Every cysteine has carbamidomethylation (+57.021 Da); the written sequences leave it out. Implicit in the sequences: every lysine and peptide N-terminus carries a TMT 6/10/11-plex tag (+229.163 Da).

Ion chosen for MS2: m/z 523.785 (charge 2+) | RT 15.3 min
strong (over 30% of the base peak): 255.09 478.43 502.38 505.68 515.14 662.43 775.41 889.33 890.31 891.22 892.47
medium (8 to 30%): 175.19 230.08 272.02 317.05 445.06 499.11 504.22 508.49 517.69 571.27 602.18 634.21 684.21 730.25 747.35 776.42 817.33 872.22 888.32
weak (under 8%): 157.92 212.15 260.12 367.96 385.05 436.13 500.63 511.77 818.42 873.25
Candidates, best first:
- SQGCLPR	secure, 99%
Modifications: only the fixed ones
Calculated monoisotopic mass: 1045.5542 Da
Matched intensity: 48%
Cleavages seen: 6 of 6
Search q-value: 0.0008
Source protein: Regulator of G-protein signaling 14 (Rgs14, P97492)
Species: Mus musculus
Measured neutral mass: 1045.555 Da
Order not fixed by the main ion series: none
Ion assignments: y1-NH3 = 157.92, y1 = 175.19, y2 = 272.02, b1 = 317.05, y3 = 385.05, b2 = 445.06, b3 = 502.38, parent-H2O^2 = 515.14, y5 = 602.18, b4 = 662.43, y6 = 730.25, a5 = 747.35, b5 = 775.41, b5 M+1 = 776.42, b6 = 872.22, b6 M+1 = 873.25

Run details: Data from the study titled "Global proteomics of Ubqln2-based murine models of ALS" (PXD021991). Species listed for the study: Homo sapiens and Mus musculus. Proteolysis was carried out with trypsin. Fragmentation: CID. Low-resolution MS/MS; allow 0.5 m/z on fragment masses.